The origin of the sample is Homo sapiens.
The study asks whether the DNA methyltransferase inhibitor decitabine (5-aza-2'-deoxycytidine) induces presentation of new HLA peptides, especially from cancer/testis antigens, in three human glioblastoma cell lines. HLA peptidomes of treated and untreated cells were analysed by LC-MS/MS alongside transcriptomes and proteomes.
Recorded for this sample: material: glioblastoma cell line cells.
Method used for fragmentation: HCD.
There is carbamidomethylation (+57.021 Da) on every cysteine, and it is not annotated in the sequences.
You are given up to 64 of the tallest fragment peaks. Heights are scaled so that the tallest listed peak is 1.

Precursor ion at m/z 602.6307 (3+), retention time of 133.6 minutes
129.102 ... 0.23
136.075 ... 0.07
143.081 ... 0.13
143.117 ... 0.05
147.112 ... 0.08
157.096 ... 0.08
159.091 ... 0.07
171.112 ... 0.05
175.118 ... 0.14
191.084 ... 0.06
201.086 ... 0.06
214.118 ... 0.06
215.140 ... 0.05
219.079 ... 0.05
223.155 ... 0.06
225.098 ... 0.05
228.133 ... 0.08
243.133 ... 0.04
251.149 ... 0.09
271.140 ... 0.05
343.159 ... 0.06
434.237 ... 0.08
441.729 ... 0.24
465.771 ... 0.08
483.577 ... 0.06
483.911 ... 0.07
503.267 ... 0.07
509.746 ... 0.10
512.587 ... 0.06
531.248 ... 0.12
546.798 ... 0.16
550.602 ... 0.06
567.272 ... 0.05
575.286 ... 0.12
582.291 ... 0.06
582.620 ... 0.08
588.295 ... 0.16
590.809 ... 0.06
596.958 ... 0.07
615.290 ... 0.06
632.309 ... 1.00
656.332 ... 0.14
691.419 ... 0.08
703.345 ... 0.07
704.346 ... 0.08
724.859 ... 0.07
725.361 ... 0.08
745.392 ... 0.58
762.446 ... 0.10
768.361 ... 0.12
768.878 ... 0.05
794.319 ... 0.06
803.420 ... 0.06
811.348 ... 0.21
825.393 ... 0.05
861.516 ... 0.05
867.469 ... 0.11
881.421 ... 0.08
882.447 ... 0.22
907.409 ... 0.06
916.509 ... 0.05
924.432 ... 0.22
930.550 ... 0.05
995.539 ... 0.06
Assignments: 175.118 is y1 +R, 575.286 is y5, 632.309 is y6 +G, 745.392 is y7 +L, 882.447 is y8 +H, 441.729 is y8++, 995.539 is y9 +L, 590.809 is y11++ +NA, 656.332 is y12++ +M, 724.859 is y13++ +H, 483.577 is y13+++, 512.587 is y14+++ +S, 825.393 is y15++ +N, 550.602 is y15+++, 157.096 is b1 +[Carbamyl]-L, 271.140 is b2 +N, 811.348 is b7, 924.432 is b8 +L, 531.248 is b9++ +H, 794.319 is b7-NH3, 907.409 is b8-NH3, 129.102 is a1, 596.958 is parent-NH3+++, 143.117 is internal-LG-CO, 171.112 is internal-LG, 223.155 is internal-LH-CO, 225.098 is internal-SH, 251.149 is internal-LH, 483.911 is y13+++ isotope, 725.361 is y13++ isotope
ID: [Carbamyl]-LNSHMNALHLGSQANR, 99%
Mods: carbamylation on the N-terminus
Theoretical neutral mass: 1804.8751 Da
Precursor mass error: -2.7 ppm
Intensity explained: 63%
Cleavages seen: 11 of 15
Protein match: Glucose-6-phosphate 1-dehydrogenase (G6PD, P11413)
Position in protein: 121-136
Protein's organism: Homo sapiens
Residues the ladder does not order: N6-A7, S12-N15